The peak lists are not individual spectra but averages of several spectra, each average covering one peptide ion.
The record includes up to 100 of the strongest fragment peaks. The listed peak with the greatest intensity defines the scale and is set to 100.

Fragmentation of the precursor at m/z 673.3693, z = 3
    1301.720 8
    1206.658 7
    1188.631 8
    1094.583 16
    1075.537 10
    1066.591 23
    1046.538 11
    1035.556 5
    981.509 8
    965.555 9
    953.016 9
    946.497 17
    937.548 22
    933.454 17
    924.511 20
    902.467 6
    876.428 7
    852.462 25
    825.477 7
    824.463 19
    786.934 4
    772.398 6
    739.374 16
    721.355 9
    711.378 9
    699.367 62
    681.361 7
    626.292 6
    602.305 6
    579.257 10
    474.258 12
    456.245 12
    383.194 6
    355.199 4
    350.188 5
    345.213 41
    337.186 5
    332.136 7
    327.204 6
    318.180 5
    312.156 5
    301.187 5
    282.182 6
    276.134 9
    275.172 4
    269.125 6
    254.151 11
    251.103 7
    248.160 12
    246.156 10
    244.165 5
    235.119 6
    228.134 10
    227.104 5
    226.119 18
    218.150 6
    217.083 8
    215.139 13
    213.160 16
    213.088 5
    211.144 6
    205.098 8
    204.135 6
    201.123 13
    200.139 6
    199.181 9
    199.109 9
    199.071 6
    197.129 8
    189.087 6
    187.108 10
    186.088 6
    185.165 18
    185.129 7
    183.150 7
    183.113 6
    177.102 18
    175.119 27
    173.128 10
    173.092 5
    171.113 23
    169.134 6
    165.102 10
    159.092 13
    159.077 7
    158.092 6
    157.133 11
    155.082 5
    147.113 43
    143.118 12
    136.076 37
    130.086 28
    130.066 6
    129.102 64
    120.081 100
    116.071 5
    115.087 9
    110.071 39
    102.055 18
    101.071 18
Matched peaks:
120.081  imm. F
129.102  y1-H2O
699.367  y6
147.113  y1
345.213  y3
130.086  y1-NH3
1066.591  a10
171.113  b2
924.511  y8
101.071  imm. Q
102.055  imm. E
1094.583  b10
474.258  y4
248.160  y2
456.245  y4-H2O
143.118  a2
1075.537  y9
953.016  y17(2+)
1188.631  y10
1301.720  y11
681.361  y6-H2O
327.204  y3-H2O
602.305  y5
318.180  b3
116.071  y2-NH3(2+)
350.188  y6(2+)
786.934  y14(2+)
Best hit: IGFQGTLLIEPKPQEPTK with a sodium ion in place of a proton (+21.982 Da) (unlocalised)
Posterior probability: 99%
Protein match: Xylose isomerase (xylA, P00944)
Residues: 223-240

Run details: The sample material stems from Escherichia coli. Fragmentation method: HCD.